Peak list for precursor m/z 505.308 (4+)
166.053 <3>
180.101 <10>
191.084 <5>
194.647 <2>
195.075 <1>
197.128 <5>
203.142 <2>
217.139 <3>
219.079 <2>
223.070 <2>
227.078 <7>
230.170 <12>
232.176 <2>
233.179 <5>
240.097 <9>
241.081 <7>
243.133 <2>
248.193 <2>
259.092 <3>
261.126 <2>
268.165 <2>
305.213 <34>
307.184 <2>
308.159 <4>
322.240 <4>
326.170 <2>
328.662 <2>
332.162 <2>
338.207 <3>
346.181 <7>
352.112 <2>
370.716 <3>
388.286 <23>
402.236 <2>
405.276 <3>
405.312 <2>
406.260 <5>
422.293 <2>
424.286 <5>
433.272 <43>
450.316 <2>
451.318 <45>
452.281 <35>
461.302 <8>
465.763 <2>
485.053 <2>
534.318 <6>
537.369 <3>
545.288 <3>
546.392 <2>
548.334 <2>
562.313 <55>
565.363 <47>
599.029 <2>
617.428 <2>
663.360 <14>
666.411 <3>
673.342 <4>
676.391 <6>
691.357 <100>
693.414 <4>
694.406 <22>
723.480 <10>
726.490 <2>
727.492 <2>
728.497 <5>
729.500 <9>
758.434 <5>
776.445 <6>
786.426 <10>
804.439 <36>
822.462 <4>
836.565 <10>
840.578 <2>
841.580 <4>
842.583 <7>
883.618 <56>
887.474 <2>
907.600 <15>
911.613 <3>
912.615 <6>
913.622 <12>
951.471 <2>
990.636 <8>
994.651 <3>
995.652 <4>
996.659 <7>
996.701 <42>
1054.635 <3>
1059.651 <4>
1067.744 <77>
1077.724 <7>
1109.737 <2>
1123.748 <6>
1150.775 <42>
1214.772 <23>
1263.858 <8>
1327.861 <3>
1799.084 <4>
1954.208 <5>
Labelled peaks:
- 305.213: cleaved tag
- 332.162: internal-VTM
- 406.260: a(1)
- 451.318: y(1)
- 534.318: a(2)
- 545.288: b(2)-NH3
- 562.313: b(2)
- 663.360: a(3)
- 673.342: b(3)-H2O
- 691.357: b(3)
- 883.618: y(2)
- 996.701: y(3)
- 1109.737: y(4)-H2O
- 1327.861: y(6)
ID: (tmtpro)-EQEVTMLK(tmtpro)K(tmtpro) [very likely, 95%]
Formula: C71[13C]21H159N15[15N]6O25S
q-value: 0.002
From protein: Myosin heavy chain 11 (Myh11, A0A8I5ZNN9)
Taxon: Rattus norvegicus
Precursor neutral mass: 2017.203 Da
Residues the ladder does not order: E1-Q2, V4-M6

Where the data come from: The sample material stems from Rattus norvegicus. Recorded for this sample: material: primary neurons. Proteolysis: trypsin. Instrument of acquisition: Orbitrap Exploris 480. Note that fragments of known charge are reported as if singly charged.